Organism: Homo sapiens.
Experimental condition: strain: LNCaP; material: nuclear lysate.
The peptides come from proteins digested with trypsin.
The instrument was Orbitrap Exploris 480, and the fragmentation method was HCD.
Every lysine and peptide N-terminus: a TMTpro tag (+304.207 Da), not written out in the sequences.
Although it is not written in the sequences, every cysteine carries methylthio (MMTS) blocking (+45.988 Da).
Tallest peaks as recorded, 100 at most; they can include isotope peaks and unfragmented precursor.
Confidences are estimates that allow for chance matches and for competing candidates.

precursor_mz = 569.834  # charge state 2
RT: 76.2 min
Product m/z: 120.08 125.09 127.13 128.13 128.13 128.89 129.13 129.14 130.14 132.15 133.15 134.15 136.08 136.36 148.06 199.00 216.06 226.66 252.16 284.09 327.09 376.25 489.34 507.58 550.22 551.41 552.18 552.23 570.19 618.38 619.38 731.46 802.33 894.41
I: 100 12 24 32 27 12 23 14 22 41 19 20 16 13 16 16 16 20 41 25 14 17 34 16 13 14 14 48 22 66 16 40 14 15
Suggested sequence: ALELFLE
Confidence: confident, 98%
Alternatives: none close
Modified residues: only the fixed ones; Formula: C48[13C]7H88N8[15N]2O15; Backbone bonds with an ion: 5 of 6; Taxon: Homo sapiens; Residues the ladder does not order: F5-L6
Fragment annotation:
  148.06 y1+
  376.25 b1+
  489.34 b2+
  618.38 b3+
  731.46 b4+
  120.08 imm F
  127.13 tag reporter
  128.13 tag reporter
  128.13 tag reporter
  129.13 tag reporter
  129.14 tag reporter
  130.14 tag reporter
  132.15 tag reporter
  133.15 tag reporter
  134.15 tag reporter
  619.38 b3+ isotope